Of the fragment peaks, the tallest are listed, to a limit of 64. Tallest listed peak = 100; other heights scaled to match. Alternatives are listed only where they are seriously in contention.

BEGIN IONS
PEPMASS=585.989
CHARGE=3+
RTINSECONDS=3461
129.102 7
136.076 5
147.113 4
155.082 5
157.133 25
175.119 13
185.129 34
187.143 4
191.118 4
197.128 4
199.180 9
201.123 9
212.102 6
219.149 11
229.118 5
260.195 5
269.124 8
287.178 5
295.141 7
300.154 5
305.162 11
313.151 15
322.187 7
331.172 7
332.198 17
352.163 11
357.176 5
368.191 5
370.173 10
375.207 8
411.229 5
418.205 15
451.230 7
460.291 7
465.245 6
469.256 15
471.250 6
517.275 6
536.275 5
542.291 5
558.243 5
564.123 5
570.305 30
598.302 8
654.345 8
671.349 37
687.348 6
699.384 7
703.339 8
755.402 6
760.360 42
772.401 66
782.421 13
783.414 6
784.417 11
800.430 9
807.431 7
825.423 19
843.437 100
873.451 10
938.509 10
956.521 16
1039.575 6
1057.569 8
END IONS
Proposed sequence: IAFVGPNTLATTTFFR
How sure: 99%
Alternative assignments: none
Chemical formula: C83H126N20O22
Theoretical neutral mass: 1754.9356 Da
Matched intensity: 63%
Bond coverage: 11 of 15
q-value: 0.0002
Residues the ladder does not order: I1-A2, V4-N7
Peak identities: internal-GP (155.082) | a2+ (157.133) | y1+ (175.119) | b2+ (185.129) | internal-PN (212.102) | internal-GPN (269.124) | internal-PNT-H2O (295.141) | y2-NH3+ (305.162) | internal-PNT (313.151) | y2+ (322.187) | b3+ (332.198) | internal-VGPN (368.191) | internal-GPNT (370.173) | y3+ (469.256) | y4+ (570.305) | y12-H2O++ (654.345) | y5+ (671.349) | b7+ (699.384) | y6+ (772.401) | b8-H2O+ (782.421) | b8+ (800.430) | y7-H2O+ (825.423) | y7+ (843.437) | y8-H2O+ (938.509) | y8+ (956.521) | y9+ (1057.569)

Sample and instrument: Species listed for the study: Anaerostipes caccae and Pseudoramibacter alactolyticus. Experimental condition: material: cells; time: mid-exponential phase. The proteins were cleaved with trypsin. Acquired on Q Exactive with HCD.